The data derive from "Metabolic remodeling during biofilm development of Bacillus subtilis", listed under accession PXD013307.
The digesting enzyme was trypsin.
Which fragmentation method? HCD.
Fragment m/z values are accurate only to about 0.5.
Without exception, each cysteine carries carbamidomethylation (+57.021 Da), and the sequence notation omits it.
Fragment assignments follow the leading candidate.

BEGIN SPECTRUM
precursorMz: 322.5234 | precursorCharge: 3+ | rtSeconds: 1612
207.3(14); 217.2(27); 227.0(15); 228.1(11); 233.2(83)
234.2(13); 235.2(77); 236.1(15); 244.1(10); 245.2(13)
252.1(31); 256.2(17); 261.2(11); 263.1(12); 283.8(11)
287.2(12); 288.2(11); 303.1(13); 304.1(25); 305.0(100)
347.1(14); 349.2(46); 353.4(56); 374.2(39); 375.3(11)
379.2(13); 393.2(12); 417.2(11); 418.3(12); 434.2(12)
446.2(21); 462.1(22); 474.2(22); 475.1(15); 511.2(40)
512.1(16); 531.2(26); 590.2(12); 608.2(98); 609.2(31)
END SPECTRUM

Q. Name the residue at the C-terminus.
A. Lysine (K)

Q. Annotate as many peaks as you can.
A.
305.0 → y5++
608.2 → y5
233.2 → a2
353.4 → y6++
511.2 → y4
374.2 → y3
609.2 → y5 isotope
256.2 → y4++
512.1 → y4 isotope
261.2 → b2
375.3 → y3 isotope

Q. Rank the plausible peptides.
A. LFPPHNIK
Estimated confidence: 98%

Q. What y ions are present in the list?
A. y3, y4, y5 and y6.

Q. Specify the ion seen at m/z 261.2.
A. The peak at m/z 261.2 is b2: the first 2 residues (LF), charge 1+.

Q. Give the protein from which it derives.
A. Uncharacterized isochorismatase family protein PncA (pncA, O32091), residues 67 to 74.